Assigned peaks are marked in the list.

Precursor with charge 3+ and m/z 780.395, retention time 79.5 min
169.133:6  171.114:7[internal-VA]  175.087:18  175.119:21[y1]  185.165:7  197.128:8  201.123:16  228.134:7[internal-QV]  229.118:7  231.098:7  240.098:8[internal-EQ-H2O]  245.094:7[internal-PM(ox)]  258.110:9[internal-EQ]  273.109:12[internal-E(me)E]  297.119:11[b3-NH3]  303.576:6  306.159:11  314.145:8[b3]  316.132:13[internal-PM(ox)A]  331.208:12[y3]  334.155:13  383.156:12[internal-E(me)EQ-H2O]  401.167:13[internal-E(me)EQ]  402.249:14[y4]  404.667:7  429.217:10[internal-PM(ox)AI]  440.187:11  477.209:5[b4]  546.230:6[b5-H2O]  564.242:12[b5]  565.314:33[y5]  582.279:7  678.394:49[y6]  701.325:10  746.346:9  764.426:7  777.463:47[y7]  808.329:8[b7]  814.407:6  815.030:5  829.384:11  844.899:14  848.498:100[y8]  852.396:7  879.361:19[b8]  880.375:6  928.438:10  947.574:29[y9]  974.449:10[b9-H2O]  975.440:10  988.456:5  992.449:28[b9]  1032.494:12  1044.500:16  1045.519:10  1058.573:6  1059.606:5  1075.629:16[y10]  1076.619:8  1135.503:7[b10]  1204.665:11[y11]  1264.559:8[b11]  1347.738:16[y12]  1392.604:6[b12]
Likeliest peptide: QGQYSPM(ox)AIE(me)EQVAVIYAGVR
Confidence: 0.85
PTMs: oxidation on M7 and methylation on E10; Molecular formula: C103H163N27O33S; Calculated mass: 2338.1627 Da; Matched intensity: 67%; Backbone bonds with an ion: 16 of 20; Protein: ATP synthase F(1) complex subunit alpha, mitochondrial (ATP5F1A, P19483)

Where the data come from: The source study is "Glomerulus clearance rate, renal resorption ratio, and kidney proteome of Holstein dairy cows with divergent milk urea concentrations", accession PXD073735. Organism: Bos taurus. Recorded for this sample: strain: German Holstein; material: kidney cortex and medulla; medium: total mixed ration, 15% crude protein. Proteins were digested with trypsin. Tandem mass spectra were obtained on Q Exactive HF.